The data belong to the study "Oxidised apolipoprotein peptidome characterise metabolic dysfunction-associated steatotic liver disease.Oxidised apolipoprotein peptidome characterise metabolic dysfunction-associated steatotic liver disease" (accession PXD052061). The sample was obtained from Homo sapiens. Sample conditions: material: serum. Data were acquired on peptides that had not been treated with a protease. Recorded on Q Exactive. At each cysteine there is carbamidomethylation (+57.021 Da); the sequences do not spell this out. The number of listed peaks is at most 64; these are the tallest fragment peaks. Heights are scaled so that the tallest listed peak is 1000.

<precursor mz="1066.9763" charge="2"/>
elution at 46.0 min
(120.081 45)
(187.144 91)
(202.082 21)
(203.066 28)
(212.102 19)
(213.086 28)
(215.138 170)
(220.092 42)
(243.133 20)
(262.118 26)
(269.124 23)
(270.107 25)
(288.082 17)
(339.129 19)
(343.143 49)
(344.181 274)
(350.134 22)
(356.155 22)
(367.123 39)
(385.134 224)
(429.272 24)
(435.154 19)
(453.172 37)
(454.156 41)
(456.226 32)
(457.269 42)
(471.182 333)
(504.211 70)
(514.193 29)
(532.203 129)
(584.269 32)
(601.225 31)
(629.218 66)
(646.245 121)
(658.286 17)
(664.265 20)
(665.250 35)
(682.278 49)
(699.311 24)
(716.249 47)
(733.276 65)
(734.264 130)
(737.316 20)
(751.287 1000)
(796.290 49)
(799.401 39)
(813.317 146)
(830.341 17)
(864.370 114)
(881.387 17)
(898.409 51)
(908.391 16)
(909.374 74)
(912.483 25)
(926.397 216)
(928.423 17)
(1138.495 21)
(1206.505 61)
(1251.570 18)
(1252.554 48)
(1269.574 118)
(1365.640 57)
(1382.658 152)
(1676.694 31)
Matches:
1. TLEIPGNSDPNMIPDGDFNS [probable]
Molecular formula: C90H137N23O35S | Calculated monoisotopic mass: 2131.9368 Da | Explained intensity: 74% | Cleavages seen: 7 of 19 | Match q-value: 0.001 | Order not fixed by the main ion series: T1-L2, P5-D9, P10-M12, P14-F18, N19-S20
Marked peaks: 120.081 [imm(F)]; 187.144 [a2]; 202.082 [y2-H2O]; 203.066 [y2-NH3]; 212.102 [internal-PN]; 213.086 [internal-DP]; 215.138 [b2]; 220.092 [y2]; 243.133 [internal-LE]; 262.118 [internal-FN]; 269.124 [internal-PGN]; 270.107 [internal-PDG]; 288.082 [internal-DGD]; 343.143 [internal-PNM]; 344.181 [b3]; 350.134 [y3-NH3]; 356.155 [internal-PGNS]; 385.134 [internal-PDGD]; 429.272 [a4]; 456.226 [internal-PNMI]; 457.269 [b4]; 471.182 [internal-PGNSD]; 532.203 [internal-PDGDF]; 646.245 [internal-PDGDFN]; 733.276 [y7-H2O]; 734.264 [y7-NH3]; 751.287 [y7]; 864.370 [y8]; 1206.505 [y11]; 1251.570 [b12-H2O]; 1252.554 [b12-NH3]; 1269.574 [b12]; 1365.640 [b13-NH3]; 1382.658 [b13]; 1676.694 [y16]